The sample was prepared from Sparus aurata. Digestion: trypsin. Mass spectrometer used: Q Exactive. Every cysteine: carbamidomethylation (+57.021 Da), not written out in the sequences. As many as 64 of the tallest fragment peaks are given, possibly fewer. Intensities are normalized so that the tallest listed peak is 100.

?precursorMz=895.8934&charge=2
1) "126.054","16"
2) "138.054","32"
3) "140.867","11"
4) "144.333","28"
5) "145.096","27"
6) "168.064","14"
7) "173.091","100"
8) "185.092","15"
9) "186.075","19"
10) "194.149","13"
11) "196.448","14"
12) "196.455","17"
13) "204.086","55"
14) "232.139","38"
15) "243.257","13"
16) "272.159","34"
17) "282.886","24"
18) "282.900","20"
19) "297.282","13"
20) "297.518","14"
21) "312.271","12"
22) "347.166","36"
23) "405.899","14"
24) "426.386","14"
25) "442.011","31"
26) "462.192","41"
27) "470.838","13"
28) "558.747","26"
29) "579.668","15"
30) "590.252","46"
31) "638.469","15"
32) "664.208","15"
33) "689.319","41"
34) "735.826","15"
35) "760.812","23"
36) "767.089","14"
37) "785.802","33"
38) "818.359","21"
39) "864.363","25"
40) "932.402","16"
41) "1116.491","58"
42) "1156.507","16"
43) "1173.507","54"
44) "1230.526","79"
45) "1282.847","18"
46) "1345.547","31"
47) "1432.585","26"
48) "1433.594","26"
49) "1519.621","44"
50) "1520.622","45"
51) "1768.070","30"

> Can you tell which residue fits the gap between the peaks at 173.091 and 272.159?
Observed 99.068, residue mass 99.068, matched to valine (V).

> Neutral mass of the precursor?
Mass (neutral) 1789.772 Da, computed as (m/z − 1.00728) × 2.

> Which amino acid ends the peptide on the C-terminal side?
R (arginine).

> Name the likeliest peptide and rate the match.
1) TAVSSDGGPSNEVQDDGR (confidence 0.99)

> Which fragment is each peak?
232.139: y2+
347.166: y3+
462.192: y4+
590.252: y5+
689.319: y6+
818.359: y7+
932.402: y8+
1116.491: y10+
558.747: y10++
1173.507: y11+
1230.526: y12+
1345.547: y13+
1432.585: y14+
1519.621: y15+
173.091: b2+
272.159: b3+
145.096: a2+
185.092: PS internal
1433.594: y14+ iso1
1520.622: y15+ iso1

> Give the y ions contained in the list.
y2, y3, y4, y5, y6, y7, y8, y10, y11, y12, y13, y14 and y15.

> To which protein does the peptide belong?
A-kinase anchoring protein 9 (AKAP9, A0A671VW75), residues 2266 to 2283.

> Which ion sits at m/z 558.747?
Ion y10++ is the peak at m/z 558.747: the last 10 residues (PSNEVQDDGR), charge 2+.